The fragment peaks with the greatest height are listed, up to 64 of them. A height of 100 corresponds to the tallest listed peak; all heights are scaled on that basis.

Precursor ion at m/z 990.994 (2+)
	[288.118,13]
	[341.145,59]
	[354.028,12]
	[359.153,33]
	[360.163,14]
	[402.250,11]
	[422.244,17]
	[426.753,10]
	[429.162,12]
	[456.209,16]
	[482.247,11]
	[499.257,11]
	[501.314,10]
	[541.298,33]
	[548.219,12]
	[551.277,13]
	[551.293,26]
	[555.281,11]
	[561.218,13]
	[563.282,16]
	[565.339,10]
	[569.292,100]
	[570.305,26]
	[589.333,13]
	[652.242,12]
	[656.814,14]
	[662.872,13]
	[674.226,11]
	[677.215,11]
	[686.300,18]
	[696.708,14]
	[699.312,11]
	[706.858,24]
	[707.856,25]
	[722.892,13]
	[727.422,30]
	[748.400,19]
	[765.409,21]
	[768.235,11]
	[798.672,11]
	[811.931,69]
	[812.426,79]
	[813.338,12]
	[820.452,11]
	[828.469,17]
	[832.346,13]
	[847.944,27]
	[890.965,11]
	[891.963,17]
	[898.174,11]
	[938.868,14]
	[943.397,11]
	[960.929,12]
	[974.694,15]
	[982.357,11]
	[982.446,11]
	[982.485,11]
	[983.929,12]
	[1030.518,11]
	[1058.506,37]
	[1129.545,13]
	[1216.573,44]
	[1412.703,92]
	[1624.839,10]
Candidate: AESAPLPVSADDTPEVLNR, probability 0.99
Modified residues: none; Molecular formula: C84H137N23O32; Theoretical neutral mass: 1979.9800 Da; Matched intensity: 56%; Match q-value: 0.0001; Protein: Phosphatidate cytidylyltransferase 2 (CDS2, O95674); Residues: 39-57; Taxon: Homo sapiens; Measured neutral mass: 1979.973 Da; Order not shown by the fragments: A1-E2, P7-V8, P14-E15, L17-R19
Peak assignments: 569.29 [b6+] | 1412.70 [y13+] | 812.43 [y15++ iso1] | 811.93 [y15++] | 341.15 [b4-H2O+] | 1216.57 [y11+] | 1058.51 [y9+] | 359.15 [b4+] | 541.30 [a6+] | 727.42 [y6+] | 706.86 [y13++] | 765.41 [b8+] | 828.47 [y7+] | 456.21 [b5+] | 288.12 [b3+] | 551.28 [b6-H2O+] | 1129.55 [y10+] | 429.16 [int DDTP] | 402.25 [y3+] | 982.49 [p-NH3++] | 890.97 [y17++] | 501.31 [y4+]

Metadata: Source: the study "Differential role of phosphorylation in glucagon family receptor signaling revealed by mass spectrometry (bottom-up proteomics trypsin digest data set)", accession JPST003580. organism=Homo sapiens. Experimental condition: strain: FreeStyle 293-F; material: cells; treatment: vehicle (DMSO); time: 10 min. The peptides come from proteins digested with trypsin.